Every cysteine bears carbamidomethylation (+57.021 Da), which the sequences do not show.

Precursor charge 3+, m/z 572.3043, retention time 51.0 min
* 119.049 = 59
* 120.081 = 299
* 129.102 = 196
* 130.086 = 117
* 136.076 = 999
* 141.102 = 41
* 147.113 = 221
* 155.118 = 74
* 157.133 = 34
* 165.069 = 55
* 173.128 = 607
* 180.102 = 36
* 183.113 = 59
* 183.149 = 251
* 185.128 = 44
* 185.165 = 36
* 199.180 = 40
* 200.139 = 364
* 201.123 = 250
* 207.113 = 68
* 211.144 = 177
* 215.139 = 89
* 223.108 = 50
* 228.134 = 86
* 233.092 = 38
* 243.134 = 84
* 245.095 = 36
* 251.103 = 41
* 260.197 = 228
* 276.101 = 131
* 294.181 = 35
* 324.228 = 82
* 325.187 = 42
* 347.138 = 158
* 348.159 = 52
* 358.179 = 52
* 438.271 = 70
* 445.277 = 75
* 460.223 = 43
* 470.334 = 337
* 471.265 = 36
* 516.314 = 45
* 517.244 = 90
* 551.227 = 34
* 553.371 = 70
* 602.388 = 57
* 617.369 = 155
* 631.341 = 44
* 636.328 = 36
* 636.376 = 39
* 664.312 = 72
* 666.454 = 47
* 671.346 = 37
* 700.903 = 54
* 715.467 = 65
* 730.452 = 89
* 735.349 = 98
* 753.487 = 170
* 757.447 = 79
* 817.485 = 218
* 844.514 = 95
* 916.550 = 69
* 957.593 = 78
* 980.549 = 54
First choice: M[Oxidation]QALGFAYSIM[Oxidation]PILK
Match probability: 0.99
Modifications: oxidation on M1 and oxidation on M11; Molecular formula: C79H127N17O21S2; Cleavages seen: 12 of 14; Source protein: PTS system fructose/mannose-specific IIC component (COPRO5265_1497, B5Y675); Stretches of unproven order: M1-Q2, P12-I13
Explained peaks:
147.113: y(1) +K
260.197: y(2) +L
470.334: y(4) +PI
617.369: y(5) +M[Oxidation]
730.452: y(6) +I
817.485: y(7) +S
980.549: y(8) +Y
276.101: b(2) +M[Oxidation]Q
347.138: b(3) +A
460.223: b(4) +L
517.244: b(5) +G
664.312: b(6) +F
735.349: b(7) +A
129.102: y(1)-H2O
130.086: y(1)-NH3
553.371: y(5)-CH4SO
666.454: y(6)-CH4SO
753.487: y(7)-CH4SO
916.550: y(8)-CH4SO
671.346: b(7)-CH4SO
157.133: int AL-CO
173.128: int SI-CO
183.113: int SI-H2O
183.149: int PI-CO
185.128: int AL
201.123: int SI
211.144: int PI
223.108: int YS-CO
233.092: int YS-H2O
245.095: int M[Oxidation]P
251.103: int YS
324.228: int PIL
348.159: int SIM[Oxidation]
358.179: int IM[Oxidation]P
471.265: int IM[Oxidation]PI
120.081: Imm-F
136.076: Imm-Y

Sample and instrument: Experimental condition: organism: SEM1b microbial consortium (Ruminiclostridium thermocellum, Coprothermobacter proteolyticus, Methanothermobacter thermautotrophicus and others); material: cells from culture; medium: spruce cellulose medium; time: 23 h. The enzyme used for digestion was trypsin. The mass spectrometer used was Q Exactive, with HCD as the fragmentation method.